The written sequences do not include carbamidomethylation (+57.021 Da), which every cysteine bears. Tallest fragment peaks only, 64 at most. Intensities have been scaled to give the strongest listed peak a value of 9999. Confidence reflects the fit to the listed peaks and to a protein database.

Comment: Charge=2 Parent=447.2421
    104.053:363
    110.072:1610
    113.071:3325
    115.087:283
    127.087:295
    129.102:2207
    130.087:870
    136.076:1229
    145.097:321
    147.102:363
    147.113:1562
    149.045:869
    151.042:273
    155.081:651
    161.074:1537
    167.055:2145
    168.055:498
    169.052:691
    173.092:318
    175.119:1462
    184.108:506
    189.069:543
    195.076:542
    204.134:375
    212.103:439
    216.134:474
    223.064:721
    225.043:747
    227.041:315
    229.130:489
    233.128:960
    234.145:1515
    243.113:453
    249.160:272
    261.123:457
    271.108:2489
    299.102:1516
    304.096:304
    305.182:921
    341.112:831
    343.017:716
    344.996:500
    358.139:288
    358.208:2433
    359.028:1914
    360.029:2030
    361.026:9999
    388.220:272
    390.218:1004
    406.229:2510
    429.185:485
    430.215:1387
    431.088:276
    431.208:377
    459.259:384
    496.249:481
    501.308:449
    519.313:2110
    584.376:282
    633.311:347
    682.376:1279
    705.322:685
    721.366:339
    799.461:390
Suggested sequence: NPYLTASK
Confidence in the match: almost certain
PTMs: none | Elemental formula: C40H64N10O13 | Calculated monoisotopic mass: 892.4654 Da | Error: +4.7 ppm | Explained intensity: 27% | From protein: MIR domain-containing protein (CHLRE_16g665450v5, A0A2K3CTW4) | Position in protein: 265-272 | Species: Chlamydomonas reinhardtii | Order taken from the database: none
Assignments: y1-H2O 129.102 | y1-NH3 130.087 | Y immonium 136.076 | y1 147.113 | a2 184.108 | b2-NH3 195.076 | b2 212.103 | y2-H2O 216.134 | y2 234.145 | y3 305.182 | b3-NH3 358.139 | y4-H2O 388.220 | y7++ 390.218 | y4 406.229 | y5-H2O 501.308 | y5 519.313 | y6 682.376
Probably mixed in: GMDMTPGGK (2+, m/z 447.20): b2 189.069 | y2 204.134 | b3 304.096 | y4 358.208 | y5 459.259 | y7 705.322

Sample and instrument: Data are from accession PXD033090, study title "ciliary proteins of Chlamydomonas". Taxon: Chlamydomonas reinhardtii. Conditions of this sample: strain: 21gr (CC-1690, mt+); genotype: wild type; material: cilia. The protein sample was treated with trypsin for digestion. The mass spectrometer used was Q Exactive HF, with HCD as the fragmentation method.